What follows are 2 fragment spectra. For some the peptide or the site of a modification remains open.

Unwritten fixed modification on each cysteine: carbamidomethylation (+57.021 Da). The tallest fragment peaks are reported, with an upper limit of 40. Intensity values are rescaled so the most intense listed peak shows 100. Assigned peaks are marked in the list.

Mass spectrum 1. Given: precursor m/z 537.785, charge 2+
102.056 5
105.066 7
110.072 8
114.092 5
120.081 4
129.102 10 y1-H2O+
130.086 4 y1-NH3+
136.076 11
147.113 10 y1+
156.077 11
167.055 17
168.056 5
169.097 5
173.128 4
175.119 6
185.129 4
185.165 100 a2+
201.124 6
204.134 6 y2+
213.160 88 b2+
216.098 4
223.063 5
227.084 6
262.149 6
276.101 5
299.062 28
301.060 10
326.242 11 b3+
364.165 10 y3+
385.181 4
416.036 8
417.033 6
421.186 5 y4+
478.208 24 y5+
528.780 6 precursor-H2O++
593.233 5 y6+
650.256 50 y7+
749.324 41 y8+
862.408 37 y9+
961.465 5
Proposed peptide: IVIVGDGGCGK [0.99]
Modified residues: only the fixed ones
Molecular formula: C45H79N13O15S
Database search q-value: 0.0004
Stretches of unproven order: I1-V2

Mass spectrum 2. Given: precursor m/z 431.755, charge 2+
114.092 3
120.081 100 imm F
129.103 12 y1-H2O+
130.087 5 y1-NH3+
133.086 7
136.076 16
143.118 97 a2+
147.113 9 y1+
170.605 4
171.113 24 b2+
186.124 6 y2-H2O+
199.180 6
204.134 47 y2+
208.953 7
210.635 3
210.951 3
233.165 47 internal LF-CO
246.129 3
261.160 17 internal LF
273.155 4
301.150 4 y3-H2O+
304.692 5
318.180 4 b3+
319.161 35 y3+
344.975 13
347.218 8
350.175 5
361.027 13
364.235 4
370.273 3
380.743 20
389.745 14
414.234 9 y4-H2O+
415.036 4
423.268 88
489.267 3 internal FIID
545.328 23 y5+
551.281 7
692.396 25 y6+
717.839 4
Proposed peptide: GLFIIDGK [0.75]

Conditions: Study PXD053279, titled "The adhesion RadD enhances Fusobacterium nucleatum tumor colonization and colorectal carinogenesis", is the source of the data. In terms of species, the sample is from Homo sapiens. Surface biotinylated F. nucleatum membrane proteins were bound to streptavidin agarose and incubated with HCT116 membrane proteins. Eluates were reduced, alkylated and trypsin digested, then analysed on a Q Exactive HF. Conditions of this sample: strain: HCT116 (prey membrane proteins); material: streptavidin pull-down eluate; genotype: wild type F. nucleatum bait; treatment: bait: biotinylated F. nucleatum membrane proteins. Cleaved with trypsin. Instrument used: Q Exactive HF. Fragmentation used: HCD.